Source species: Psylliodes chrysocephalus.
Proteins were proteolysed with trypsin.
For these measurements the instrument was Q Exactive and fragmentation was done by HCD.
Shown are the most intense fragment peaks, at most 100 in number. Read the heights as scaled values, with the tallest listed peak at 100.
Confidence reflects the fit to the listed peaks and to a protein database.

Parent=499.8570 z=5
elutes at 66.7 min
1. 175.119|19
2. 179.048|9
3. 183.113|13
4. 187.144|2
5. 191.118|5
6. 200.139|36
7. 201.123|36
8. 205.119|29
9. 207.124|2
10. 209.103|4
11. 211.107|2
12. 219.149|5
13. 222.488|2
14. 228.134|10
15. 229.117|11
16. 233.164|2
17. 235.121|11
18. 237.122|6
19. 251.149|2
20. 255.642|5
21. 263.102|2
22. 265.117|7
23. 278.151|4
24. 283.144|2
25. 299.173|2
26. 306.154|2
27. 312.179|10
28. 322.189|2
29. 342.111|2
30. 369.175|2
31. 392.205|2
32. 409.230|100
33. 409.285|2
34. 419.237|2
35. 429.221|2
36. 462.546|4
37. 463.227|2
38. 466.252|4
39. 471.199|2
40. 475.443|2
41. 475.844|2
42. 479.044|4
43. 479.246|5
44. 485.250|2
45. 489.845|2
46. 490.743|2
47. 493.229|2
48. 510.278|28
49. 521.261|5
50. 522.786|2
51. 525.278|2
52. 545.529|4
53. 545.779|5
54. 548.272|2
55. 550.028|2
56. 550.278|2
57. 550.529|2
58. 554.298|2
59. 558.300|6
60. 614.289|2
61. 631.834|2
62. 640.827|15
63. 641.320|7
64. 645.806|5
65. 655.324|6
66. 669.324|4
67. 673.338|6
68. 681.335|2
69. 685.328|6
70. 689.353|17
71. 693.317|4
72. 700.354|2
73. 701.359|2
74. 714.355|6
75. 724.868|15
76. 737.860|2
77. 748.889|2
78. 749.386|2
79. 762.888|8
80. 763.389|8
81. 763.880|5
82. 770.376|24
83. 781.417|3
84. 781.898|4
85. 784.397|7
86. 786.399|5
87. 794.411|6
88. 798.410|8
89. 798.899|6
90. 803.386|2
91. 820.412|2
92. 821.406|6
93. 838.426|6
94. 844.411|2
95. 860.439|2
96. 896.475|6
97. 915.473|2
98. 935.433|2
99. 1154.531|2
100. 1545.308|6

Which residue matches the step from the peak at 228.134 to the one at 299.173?
Gap of 71.039 observed, consistent with residue mass 71.037 for alanine (A).

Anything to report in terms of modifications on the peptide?
None to report.

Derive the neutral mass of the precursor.
2494.249 Da [(m/z − 1.00728) × 5].

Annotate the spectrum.
175.12: y1 | 312.18: y2 | 409.23: y3 | 205.12: y3(2+) | 510.28: y4 | 255.64: y4(2+) | 673.34: y5 | 820.41: y6 | 935.43: y7 | 645.81: y10(2+) | 737.86: y12(2+) | 794.41: y13(2+) | 228.13: b2 | 299.17: b3 | 838.43: b15(2+) | 392.21: y3-NH3 | 655.32: y5-H2O | 803.39: y6-NH3 | 211.11: b2-NH3 | 200.14: a2 | 201.12: int. LD-CO | 207.12: int. PH-CO | 209.10: int. HA | 229.12: int. LD | 235.12: int. PH | 237.12: int. YT-CO | 251.15: int. HL | 263.10: int. DF | 265.12: int. YT | 306.15: int. APH | 322.19: int. ALH | 419.24: int. LAPH | 463.23: int. PHLD | 471.20: int. HAFD

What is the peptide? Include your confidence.
NLAPHLDFIALHAFDFYTPHR 0.99

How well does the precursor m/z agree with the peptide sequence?
Against the calculated m/z of 499.8582, the error is -2.4 ppm.

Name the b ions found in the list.
b2, b3 and b15.